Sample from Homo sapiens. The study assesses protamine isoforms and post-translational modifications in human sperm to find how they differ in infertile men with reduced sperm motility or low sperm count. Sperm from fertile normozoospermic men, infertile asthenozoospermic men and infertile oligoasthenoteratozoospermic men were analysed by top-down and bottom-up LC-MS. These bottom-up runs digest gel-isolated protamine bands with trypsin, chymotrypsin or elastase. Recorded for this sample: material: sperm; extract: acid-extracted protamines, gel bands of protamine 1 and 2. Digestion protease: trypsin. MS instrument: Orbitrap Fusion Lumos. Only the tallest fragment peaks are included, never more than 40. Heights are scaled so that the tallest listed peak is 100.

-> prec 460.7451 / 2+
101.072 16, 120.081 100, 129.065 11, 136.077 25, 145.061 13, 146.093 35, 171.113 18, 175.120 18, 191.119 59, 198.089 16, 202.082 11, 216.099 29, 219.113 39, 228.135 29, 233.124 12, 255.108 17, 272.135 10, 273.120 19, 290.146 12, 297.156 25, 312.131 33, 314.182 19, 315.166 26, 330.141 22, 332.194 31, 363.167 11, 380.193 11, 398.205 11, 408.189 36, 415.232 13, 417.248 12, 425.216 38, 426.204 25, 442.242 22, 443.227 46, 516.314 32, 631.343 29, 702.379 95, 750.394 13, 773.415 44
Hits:
#1 FAADVLER - very high
Mods: none
Share of listed intensity explained: 42%
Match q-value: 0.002
Source protein: Zinc finger C2HC domain-containing protein 1B (ZC2HC1B, Q5TFG8)
Observed mass: 919.476 Da
Stretches of unproven order: L6-E7
Matched peaks: 175.12 y1, 417.25 y3, 516.31 y4, 631.34 y5, 702.38 y6, 773.42 y7, 219.11 b2, 290.15 b3, 272.14 b3-H2O, 191.12 a2, 120.08 imm F